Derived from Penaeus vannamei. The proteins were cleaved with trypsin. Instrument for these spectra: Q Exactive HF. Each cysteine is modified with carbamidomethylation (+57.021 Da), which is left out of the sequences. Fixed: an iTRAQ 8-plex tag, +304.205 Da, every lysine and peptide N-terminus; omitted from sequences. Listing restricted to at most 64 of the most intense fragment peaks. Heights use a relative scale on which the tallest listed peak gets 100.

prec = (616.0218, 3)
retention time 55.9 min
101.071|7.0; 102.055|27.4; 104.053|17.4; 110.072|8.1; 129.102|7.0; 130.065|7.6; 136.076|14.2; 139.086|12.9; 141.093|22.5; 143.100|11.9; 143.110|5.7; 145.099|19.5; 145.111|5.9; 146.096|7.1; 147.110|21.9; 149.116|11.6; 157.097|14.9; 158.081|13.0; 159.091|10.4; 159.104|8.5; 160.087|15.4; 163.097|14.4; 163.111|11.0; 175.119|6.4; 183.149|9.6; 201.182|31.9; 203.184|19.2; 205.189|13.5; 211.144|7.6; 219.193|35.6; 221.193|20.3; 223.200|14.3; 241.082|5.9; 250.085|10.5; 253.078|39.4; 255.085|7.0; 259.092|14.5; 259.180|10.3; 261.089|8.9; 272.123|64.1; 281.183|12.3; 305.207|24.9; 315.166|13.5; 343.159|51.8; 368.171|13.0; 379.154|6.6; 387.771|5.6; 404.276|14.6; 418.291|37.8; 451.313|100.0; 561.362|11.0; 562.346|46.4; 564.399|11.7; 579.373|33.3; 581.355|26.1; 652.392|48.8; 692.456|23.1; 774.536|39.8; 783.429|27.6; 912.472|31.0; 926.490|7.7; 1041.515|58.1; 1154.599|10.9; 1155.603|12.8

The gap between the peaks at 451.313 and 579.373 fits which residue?
Observed difference: 128.060. Matching residue: glutamine (Q). Residue mass: 128.059.

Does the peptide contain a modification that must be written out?
No.

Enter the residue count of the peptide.
The peptide is 10 residues long.

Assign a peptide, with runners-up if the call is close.
LYAMEELLQK
Estimated confidence: very strong

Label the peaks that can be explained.
451.313: y(1); 579.373: y(2); 692.456: y(3); 418.291: b(1); 581.355: b(2); 652.392: b(3); 783.429: b(4); 912.472: b(5); 1041.515: b(6); 1154.599: b(7); 561.362: y(2)-H2O; 562.346: y(2)-NH3; 101.071: imm. Q; 102.055: imm. E; 104.053: imm. M; 136.076: imm. Y; 1155.603: b(7) isotope

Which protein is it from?
Purple acid phosphatase (C7M84_015396, A0A423SQV8), residues 341 to 350; number of other genes with the same peptide: 2.

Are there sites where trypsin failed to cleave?
No missed cleavages.

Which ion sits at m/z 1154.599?
m/z: 1154.599 | Ion: b(7) | Description: the first 7 residues (LYAMEEL), charge 1+